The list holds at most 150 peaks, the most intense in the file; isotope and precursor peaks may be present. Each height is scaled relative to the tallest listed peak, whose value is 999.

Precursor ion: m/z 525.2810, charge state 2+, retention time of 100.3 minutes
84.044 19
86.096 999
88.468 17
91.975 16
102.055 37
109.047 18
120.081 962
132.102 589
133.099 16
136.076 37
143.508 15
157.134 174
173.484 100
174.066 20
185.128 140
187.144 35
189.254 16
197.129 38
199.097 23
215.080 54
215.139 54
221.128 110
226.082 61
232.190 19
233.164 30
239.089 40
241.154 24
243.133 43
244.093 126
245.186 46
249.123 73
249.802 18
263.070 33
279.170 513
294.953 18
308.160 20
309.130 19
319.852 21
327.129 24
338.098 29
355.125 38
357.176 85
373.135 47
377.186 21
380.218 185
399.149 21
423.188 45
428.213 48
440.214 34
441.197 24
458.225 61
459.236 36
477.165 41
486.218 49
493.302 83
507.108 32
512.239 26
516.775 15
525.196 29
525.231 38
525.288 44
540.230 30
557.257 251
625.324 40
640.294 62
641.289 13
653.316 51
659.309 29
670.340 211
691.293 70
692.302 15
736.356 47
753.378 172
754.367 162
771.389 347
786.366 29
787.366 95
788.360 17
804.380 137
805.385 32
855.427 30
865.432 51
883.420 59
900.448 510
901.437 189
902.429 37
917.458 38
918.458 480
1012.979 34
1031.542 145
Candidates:
* ALENELTFL, probability 0.99
Calculated monoisotopic mass: 1048.5441 Da
Matched intensity: 78%
Backbone bonds with an ion: 6 of 8
Source protein: Mitochondrial fission regulator 2 (MTFR2, Q6P444)
Location: 144-152
Species: Homo sapiens
Neutral mass: 1048.547 Da
Order taken from the database: A1-L2, E3-N4
Annotated peaks: 84.04 E-H2O immonium, 86.10 L/I immonium, 102.06 E immonium, 120.08 F immonium, 132.10 y1, 157.13 a2, 185.13 b2, 187.14 internal-LT-CO, 197.13 internal-LT-H2O, 215.14 internal-LT, 221.13 internal-TF-CO, 226.08 internal-EN-H2O, 243.13 internal-LE, 244.09 internal-EN, 249.12 internal-TF, 279.17 y2, 355.13 internal-ENE-H2O, 357.18 internal-LEN, 373.14 internal-ENE, 380.22 y3, 428.21 b4, 458.23 internal-NELT, 486.22 internal-LENE, 493.30 y4, 540.23 b5-NH3, 557.26 b5, 653.32 b6-NH3, 670.34 b6, 753.38 b7-H2O, 754.37 b7-NH3, 771.39 b7, 865.43 y7, 900.45 b8-H2O, 901.44 b8-NH3, 918.46 b8

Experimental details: Sample origin: Homo sapiens. Conditions of this sample: run type: fraction series; strain: SK-N-MC expressing HLA-A*02:01; material: cells; health: Ewing sarcoma; treatment: untreated; extract: HLA class I peptides (bb7.2 immunoprecipitation); fraction: 5. The analysis was done without digesting the sample with a protease. Acquisition instrument: Orbitrap Fusion.